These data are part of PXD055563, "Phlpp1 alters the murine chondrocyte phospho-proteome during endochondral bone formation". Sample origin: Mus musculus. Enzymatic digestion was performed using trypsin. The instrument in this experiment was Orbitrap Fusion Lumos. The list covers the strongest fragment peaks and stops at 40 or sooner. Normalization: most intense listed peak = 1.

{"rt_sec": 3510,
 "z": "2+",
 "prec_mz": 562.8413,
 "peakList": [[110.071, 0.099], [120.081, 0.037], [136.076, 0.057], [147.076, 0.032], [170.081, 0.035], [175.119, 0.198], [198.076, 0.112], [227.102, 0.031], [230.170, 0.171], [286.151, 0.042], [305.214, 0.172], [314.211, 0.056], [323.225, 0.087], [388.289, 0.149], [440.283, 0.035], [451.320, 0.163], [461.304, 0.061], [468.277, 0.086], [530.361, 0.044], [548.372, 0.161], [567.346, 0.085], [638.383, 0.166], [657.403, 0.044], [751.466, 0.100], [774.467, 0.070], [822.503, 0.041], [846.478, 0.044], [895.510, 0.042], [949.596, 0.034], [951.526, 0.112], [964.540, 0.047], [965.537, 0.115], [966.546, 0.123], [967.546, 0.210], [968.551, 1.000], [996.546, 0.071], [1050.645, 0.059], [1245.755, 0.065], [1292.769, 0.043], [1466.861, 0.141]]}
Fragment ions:
175.119: y1
657.403: y6
468.277: b1
567.346: b2
638.383: b3
751.466: b4
822.503: b5
286.151: y2-NH3
440.283: a1
136.076: immonium Y
305.214: tag ion
Putative IDs:
  [TMTpro]-YVALAQR, very high
PTMs: a TMTpro tag on the N-terminus | Precursor error: +0.5 ppm | Explained intensity: 23% | Bond coverage: 6 of 6 | Precursor neutral mass: 1123.668 Da | Specificity: one end was not made by the enzyme